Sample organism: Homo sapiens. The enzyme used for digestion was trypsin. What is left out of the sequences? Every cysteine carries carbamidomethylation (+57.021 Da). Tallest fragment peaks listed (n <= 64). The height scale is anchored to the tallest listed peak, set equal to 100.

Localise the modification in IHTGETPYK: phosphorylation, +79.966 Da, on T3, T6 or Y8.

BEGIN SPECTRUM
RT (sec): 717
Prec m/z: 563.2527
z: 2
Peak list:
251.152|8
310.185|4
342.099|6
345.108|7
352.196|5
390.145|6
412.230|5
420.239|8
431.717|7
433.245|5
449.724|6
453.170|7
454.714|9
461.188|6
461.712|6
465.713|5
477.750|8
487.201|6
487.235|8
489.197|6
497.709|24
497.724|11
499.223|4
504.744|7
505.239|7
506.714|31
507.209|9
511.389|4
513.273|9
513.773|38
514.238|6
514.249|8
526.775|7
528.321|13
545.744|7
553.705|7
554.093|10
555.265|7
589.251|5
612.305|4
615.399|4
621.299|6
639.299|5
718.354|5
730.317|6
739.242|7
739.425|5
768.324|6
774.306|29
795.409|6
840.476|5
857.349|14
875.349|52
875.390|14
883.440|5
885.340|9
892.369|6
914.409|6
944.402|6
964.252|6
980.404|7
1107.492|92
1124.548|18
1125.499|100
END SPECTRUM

The modification is placed on Y8, which gives IHTGETPY(+79.97)K. With the modification on Y8 there is a fit to y2 at 390.145, y3 at 487.201 and b6 at 639.299; with it on T6 there is not. With the modification on Y8 there is a fit to y2 at 390.145, y3 at 487.201 and y6 at 774.306; with it on T3 there is not.

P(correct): 0.99
Peak assignments: 390.145 (y2), 487.201 (y3), 774.306 (y6), 875.349 (y7), 506.714 (y8++), 251.152 (b2), 352.196 (b3), 639.299 (b6), 857.349 (y7-H2O), 497.709 (y8-H2O++), 621.299 (b6-H2O), 718.354 (b7-H2O), 1125.499 (precursor)